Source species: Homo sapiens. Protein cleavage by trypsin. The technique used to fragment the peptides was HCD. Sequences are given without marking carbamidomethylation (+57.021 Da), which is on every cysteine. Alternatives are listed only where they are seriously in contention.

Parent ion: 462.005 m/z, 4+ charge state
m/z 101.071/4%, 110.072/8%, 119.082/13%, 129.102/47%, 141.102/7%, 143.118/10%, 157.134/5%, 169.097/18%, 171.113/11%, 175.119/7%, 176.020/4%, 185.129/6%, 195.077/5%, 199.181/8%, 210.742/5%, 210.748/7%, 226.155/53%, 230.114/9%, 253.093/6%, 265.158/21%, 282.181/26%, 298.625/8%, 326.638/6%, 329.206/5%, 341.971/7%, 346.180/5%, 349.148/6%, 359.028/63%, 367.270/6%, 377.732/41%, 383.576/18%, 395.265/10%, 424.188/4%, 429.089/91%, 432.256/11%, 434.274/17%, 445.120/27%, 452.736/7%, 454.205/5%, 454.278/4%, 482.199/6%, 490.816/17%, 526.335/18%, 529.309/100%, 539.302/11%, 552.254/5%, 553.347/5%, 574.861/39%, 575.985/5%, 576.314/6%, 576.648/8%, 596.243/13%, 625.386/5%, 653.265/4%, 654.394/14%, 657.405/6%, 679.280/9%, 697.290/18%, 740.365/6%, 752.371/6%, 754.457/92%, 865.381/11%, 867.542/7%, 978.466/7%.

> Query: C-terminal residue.
That is arginine (R).

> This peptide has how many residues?
17 residues long.

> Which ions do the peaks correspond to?
m/z 175.119: y1
m/z 432.256: y4
m/z 529.309: y5
m/z 265.158: y5++
m/z 657.405: y6
m/z 329.206: y6++
m/z 754.457: y7
m/z 377.732: y7++
m/z 867.542: y8
m/z 434.274: y8++
m/z 490.816: y9++
m/z 526.335: y10++
m/z 574.861: y11++
m/z 383.576: y11+++
m/z 625.386: y12++
m/z 539.302: y15+++
m/z 230.114: b2
m/z 482.199: b4
m/z 596.243: b5
m/z 298.625: b5++
m/z 697.290: b6
m/z 349.148: b6++
m/z 865.381: b8
m/z 978.466: b9
m/z 679.280: b6-H2O
m/z 424.188: b8-H2O++
m/z 454.205: a4
m/z 141.102: internal PA-CO
m/z 143.118: internal LG-CO
m/z 157.134: internal AL-CO
m/z 169.097: internal PA
m/z 171.113: internal LG
m/z 185.129: internal AL
m/z 226.155: internal PK
m/z 253.093: internal DH
m/z 282.181: internal PAL
m/z 395.265: internal PALL
m/z 101.071: Q immonium
m/z 110.072: H immonium

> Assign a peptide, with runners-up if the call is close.
TQDHNTPALLPKPSLGR
How sure: 99%
Close rivals: -

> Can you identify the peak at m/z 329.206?
The annotation at m/z 329.206 is y6++, which stands for the last 6 residues (KPSLGR), charge 2+.

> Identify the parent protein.
Proline-rich protein 14 (PRR14, Q9BWN1), residues 314 to 330.

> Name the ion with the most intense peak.
The peak at m/z 529.309 is the ion y5, which here means the last 5 residues (PSLGR), charge 1+.

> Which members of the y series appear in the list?
y1, y4, y5, y6, y7, y8, y9, y10, y11, y12 and y15.